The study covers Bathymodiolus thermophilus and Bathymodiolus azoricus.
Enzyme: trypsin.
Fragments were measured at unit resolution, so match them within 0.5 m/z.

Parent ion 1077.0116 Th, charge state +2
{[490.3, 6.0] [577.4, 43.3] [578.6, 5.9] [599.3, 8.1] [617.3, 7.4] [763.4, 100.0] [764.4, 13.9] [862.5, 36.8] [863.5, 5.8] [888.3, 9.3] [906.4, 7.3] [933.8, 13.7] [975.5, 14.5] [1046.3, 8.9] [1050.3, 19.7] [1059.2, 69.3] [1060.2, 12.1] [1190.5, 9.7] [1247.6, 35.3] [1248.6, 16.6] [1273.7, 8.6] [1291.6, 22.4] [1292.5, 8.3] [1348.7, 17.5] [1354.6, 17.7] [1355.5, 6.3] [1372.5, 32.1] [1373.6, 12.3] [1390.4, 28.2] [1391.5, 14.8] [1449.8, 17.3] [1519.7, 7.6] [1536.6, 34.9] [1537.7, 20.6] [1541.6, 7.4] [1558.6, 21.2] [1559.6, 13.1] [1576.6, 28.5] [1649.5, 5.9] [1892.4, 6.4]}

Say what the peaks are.
- y4, 490.3
- y5, 577.4
- y6, 763.4
- y7, 862.5
- y8, 975.5
- y10, 1190.5
- y11, 1247.6
- y12, 1348.7
- y13, 1449.8
- y14, 1536.6
- y17^2, 933.8
- b5, 617.3
- b8, 906.4
- b12, 1291.6
- b13, 1390.4
- b14, 1576.6
- y14-17, 1519.7
- b5-18, 599.3
- b8-18, 888.3
- b10-18, 1046.3
- b12-18, 1273.7
- b13-18, 1372.5
- b14-18, 1558.6
- y5 M+1, 578.6
- y6 M+1, 764.4
- y7 M+1, 863.5
- y11 M+1, 1248.6
- b12 M+1, 1292.5
- b13-18 M+1, 1373.6
- b13 M+1, 1391.5
- y14 M+1, 1537.7
- b14-18 M+1, 1559.6

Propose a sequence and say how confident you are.
TWTDISTTGTNIVWSNDNK - 99%

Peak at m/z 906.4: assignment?
What appears at m/z 906.4 is b8, namely the first 8 residues (TWTDISTT), charge 1+.

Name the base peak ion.
mz=763.4; ion=y6; description=the last 6 residues (WSNDNK), charge 1+

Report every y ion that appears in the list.
y4, y5, y6, y7, y8, y10, y11, y12, y13, y14 and y17.

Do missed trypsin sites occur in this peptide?
There are none.